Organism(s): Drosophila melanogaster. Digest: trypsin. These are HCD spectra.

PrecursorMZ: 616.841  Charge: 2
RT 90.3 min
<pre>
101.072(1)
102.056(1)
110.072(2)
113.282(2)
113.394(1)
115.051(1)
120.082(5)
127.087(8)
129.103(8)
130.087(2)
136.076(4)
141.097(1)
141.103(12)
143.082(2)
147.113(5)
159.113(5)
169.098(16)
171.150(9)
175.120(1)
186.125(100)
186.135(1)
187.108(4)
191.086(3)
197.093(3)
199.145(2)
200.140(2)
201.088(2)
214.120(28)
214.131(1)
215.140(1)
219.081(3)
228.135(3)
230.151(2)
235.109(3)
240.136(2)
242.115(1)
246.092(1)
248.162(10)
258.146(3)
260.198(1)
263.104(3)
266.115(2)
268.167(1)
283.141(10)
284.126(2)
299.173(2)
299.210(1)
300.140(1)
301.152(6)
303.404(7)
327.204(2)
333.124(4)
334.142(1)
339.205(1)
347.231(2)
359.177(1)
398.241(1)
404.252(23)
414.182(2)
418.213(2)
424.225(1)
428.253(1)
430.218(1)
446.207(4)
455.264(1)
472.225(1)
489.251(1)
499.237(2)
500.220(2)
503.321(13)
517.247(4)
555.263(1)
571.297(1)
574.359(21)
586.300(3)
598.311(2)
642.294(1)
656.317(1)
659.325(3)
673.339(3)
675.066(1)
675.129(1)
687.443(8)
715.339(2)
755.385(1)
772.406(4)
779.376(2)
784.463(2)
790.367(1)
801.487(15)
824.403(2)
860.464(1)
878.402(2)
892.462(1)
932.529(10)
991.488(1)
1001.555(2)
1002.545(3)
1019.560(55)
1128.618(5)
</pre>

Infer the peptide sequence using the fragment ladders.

The 2+ precursor ion, m/z 616.841, has neutral mass 1231.667 Da.

y ions in order from the C-terminus, measured from water plus a proton (19.018):
y1 147.113: +128.095 = K
y2 248.162: +101.049 = T
y3 347.231: +99.069 = V
y4 404.252: +57.021 = G
y5 503.321: +99.069 = V
y6 574.359: +71.038 = A
y7 687.443: +113.084 = L/I
y8 801.487: +114.044 = N
y9 932.529: +131.042 = M
y10 1019.560: +87.031 = S
From the end of the y ladder to the whole peptide (MH+): 213.11 = maybe G + R, or N + V; order not shown

The b series goes from the N-terminus, and its starting value is a proton (1.007):
b2 214.120: +213.113 = maybe G + R, or N + V; order not shown
b3 301.152: +87.032 = S
b 659.325: +358.173 = an unread stretch

Result: <213.113>SMNLAVGVTK, incomplete where a mass is shown. L is written for L/I.

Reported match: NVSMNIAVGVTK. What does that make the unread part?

213.113 Da is NV, whose residues add up to 213.111.
Whole peptide: calculated 1231.659 Da, measured 1231.667.

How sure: 99%
Fragment assignments: y1-H2O at 129.103; y1-NH3 at 130.087; y1 at 147.113; internal VS-CO at 159.113; internal VS-H2O at 169.098; a2 at 186.125; internal VS at 187.108; internal SM-CO at 191.086; b2-NH3 at 197.093; internal NI-CO at 200.140; b2 at 214.120; internal SM at 219.081; internal NI at 228.135; y2-H2O at 230.151; internal GVT-H2O at 240.136; internal MN at 246.092; y2 at 248.162; internal GVT at 258.146; b3-H2O at 283.141; b3-NH3 at 284.126; internal NIA at 299.173; b3 at 301.152; internal AVGV at 327.204; internal SMN at 333.124; y3 at 347.231; internal MNI at 359.177; internal NIAV at 398.241; y4 at 404.252; b4-H2O at 414.182; internal SMNI at 446.207; y5 at 503.321; y6 at 574.359; b6-NH3 at 642.294; b6 at 659.325; y7 at 687.443; y8-NH3 at 784.463; y8 at 801.487; y9 at 932.529; y10-H2O at 1001.555; y10 at 1019.560
Likely also present: IPVDHNLALYEGPEQR/3 at m/z 617.66, with y1 at 175.120; y5 at 586.300; y6 at 715.339; b8 at 860.464; y7 at 878.402; y8 at 991.488